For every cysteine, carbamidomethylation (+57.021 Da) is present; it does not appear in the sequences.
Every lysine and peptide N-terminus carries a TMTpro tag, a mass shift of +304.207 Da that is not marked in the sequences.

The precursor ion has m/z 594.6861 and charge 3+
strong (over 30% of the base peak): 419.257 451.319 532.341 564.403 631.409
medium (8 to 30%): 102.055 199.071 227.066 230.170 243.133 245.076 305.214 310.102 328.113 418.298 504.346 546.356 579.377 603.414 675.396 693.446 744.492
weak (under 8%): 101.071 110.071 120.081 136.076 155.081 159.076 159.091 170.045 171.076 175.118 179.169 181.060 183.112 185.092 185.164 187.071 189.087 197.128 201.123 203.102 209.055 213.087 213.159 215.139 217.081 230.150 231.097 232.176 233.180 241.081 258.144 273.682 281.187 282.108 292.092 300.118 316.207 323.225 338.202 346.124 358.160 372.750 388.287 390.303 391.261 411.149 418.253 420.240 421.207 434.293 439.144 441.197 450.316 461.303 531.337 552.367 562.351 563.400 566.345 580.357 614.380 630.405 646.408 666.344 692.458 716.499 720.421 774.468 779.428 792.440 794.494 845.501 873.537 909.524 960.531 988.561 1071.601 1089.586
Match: NLVIEDTELK
Confidence: 0.99
Competing matches: none in contention
PTMs: only the fixed ones
Elemental formula: C67[13C]14H138N14[15N]4O25
Precursor error: -3.7 ppm
Explained intensity: 69%
Backbone bonds with an ion: 9 of 9
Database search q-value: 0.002
Source protein: Adenylyl cyclase-associated protein 1 (CAP1, Q01518)
Species: Homo sapiens
Observed mass: 1781.036 Da
Ions assigned: immonium E = 102.055, int(LV-CO) = 185.164, int(DT-CO) = 189.087, int(DT-H2O) = 199.071, int(TE-CO) = 203.102, int(TE-H2O) = 213.087, int(LV) = 213.159, int(IE-CO) = 215.139, int(DT) = 217.081, int(ED-H2O) = 227.066, int(TE) = 231.097, int(IE) = 243.133, int(ED) = 245.076, tag ion = 305.214, int(EDT-H2O) = 328.113, int(EDT) = 346.124, int(IED) = 358.160, a1+ = 391.261, b1+ = 419.257, y1-NH3+ = 434.293, y1+ = 451.319, a2+ = 504.346, b2+ = 532.341, y2+ = 564.403, a3+ = 603.414, b3-NH3+ = 614.380, b3+ = 631.409, y3+ = 693.446, a4+ = 716.499, b4+ = 744.492, y4+ = 794.494, b5+ = 873.537, y5+ = 909.524, b6+ = 988.561, b7-H2O+ = 1071.601

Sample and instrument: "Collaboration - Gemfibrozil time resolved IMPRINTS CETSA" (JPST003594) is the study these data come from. Derived from Homo sapiens. Recorded for this sample: strain: PC3; fraction: 8. Protein cleavage by trypsin. Spectra were recorded on Q Exactive using HCD fragmentation.